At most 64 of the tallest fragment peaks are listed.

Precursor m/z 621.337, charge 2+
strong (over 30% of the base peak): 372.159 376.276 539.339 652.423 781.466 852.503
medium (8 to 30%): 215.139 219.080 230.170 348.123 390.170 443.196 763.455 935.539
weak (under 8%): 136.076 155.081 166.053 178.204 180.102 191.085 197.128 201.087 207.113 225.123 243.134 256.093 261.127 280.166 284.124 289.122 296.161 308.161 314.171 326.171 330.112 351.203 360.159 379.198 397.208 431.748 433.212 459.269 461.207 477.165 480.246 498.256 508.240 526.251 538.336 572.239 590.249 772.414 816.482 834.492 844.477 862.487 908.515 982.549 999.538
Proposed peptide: EIM[Oxidation]AEIYK[TMT6plex], probability 0.99
Modified residues: oxidation on M3 and a TMT 6/10/11-plex tag on K8; Molecular formula: C53[13C]4H93N10[15N]O17S; Share of listed intensity explained: 88%; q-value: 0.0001; Protein match: Cathepsin B (Ctsb, P10605); Precursor neutral mass: 1240.659 Da; Order not fixed by the main ion series: E1-I2
Fragment matches:
m/z 136.08: Imm-Y
m/z 191.09: int(M[Oxidation]A-CO)
m/z 201.09: int(AE)
m/z 215.14: a2
m/z 219.08: int(M[Oxidation]A)
m/z 225.12: b2-H2O
m/z 230.17: tag ion
m/z 243.13: b2
m/z 261.13: int(IM[Oxidation])
m/z 296.16: int(AEI-H2O)
m/z 314.17: int(AEI)
m/z 326.17: b3-CH4SO
m/z 330.11: int(M[Oxidation]AE-H2O)
m/z 348.12: int(M[Oxidation]AE)
m/z 372.16: b3-H2O
m/z 376.28: y1
m/z 390.17: b3
m/z 397.21: b4-CH4SO
m/z 433.21: a4
m/z 443.20: b4-H2O
m/z 461.21: b4
m/z 526.25: b5-CH4SO
m/z 539.34: y2
m/z 572.24: b5-H2O
m/z 590.25: b5
m/z 652.42: y3
m/z 763.46: y4-H2O
m/z 781.47: y4
m/z 834.49: y5-H2O
m/z 852.50: y5
m/z 935.54: y6-CH4SO
m/z 999.54: y6

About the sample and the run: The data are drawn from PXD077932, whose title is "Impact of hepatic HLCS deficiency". Species: Mus musculus. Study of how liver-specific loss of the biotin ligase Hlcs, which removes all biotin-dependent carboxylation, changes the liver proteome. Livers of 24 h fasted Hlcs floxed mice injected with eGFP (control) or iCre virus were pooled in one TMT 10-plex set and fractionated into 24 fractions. Recorded for this sample: run type: fraction series; material: liver; genotype: Hlcs floxed; time: 24 h fasted; tmt mix: eGFP-injected control and iCre-injected Hlcs liver knockout; fraction: 9. Proteins were subjected to digestion with trypsin. Instrument: Orbitrap Fusion Lumos; fragmentation: HCD.